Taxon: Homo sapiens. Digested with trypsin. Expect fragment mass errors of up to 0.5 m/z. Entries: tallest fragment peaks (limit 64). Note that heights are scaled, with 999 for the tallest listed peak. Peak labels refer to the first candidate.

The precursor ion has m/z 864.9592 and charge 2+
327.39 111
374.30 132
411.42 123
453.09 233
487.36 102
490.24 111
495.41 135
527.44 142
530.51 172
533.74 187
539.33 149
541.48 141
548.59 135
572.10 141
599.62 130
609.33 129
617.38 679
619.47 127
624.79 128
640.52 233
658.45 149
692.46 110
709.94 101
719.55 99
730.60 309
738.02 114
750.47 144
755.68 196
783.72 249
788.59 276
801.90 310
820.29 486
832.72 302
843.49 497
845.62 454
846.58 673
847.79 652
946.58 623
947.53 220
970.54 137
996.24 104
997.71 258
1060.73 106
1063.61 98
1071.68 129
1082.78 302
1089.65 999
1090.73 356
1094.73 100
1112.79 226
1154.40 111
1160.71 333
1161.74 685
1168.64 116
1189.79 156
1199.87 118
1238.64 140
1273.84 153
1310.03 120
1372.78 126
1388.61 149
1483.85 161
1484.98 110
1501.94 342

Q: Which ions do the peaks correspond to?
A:
| m/z | ion |
|---|---|
| 1089.65 | y10 |
| 617.38 | y6 |
| 946.58 | y9 |
| 845.62 | y8 |
| 1090.73 | y10 M+1 |
| 1501.94 | y14 |
| 1160.71 | y11 |
| 730.60 | y7 |
| 640.52 | b6 |
| 1112.79 | b10 |
| 947.53 | y9 M+1 |
| 530.51 | y5 |
| 1483.85 | b14 |
| 1273.84 | y12 |
| 541.48 | a5 |
| 1071.68 | y10-H2O |
| 1199.87 | b11 |
| 327.39 | y3-H2O |
| 1484.98 | b14 M+1 |
| 1094.73 | b10-H2O |

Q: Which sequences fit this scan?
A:
1. VQLDLAE(me)TDLSQGVAR - good

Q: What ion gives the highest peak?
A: m/z 1089.65 is y10: the last 10 residues (ETDLSQGVAR), charge 1+.

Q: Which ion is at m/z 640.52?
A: The peak at m/z 640.52 belongs to b6, i.e. the first 6 residues (VQLDLA), charge 1+.

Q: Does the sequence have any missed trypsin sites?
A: No site was missed.

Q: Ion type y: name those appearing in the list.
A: y5, y6, y7, y8, y9, y10, y11, y12 and y14.